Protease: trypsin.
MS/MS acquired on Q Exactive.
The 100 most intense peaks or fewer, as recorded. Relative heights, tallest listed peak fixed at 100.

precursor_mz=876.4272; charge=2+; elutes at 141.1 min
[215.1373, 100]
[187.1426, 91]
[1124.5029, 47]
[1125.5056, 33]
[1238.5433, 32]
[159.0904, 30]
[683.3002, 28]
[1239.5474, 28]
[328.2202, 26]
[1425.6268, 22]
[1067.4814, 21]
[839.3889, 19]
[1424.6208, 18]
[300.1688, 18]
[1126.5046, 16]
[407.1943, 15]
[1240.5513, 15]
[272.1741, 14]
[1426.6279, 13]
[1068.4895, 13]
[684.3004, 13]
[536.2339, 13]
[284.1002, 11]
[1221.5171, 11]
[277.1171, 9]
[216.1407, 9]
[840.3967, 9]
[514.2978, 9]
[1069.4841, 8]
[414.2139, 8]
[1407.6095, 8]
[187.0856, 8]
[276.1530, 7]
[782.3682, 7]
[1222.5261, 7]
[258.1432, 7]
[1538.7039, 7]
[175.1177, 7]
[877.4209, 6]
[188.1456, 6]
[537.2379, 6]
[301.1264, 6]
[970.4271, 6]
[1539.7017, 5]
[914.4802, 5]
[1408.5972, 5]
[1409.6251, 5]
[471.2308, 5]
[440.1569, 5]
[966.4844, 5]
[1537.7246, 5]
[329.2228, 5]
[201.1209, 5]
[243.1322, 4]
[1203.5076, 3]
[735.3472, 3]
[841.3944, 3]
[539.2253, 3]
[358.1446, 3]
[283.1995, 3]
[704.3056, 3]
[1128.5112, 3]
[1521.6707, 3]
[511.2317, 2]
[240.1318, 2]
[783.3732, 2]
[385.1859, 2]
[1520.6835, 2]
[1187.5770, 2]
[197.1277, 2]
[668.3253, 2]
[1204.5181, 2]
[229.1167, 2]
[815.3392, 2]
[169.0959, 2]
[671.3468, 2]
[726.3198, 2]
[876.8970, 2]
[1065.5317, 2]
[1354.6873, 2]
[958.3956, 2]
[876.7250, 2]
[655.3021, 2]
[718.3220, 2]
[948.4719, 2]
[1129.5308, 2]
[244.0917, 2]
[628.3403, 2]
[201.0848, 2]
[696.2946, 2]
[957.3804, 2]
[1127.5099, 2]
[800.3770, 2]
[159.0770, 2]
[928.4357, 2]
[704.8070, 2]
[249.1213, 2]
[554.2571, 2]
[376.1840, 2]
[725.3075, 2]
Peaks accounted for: none
Assignment: unidentified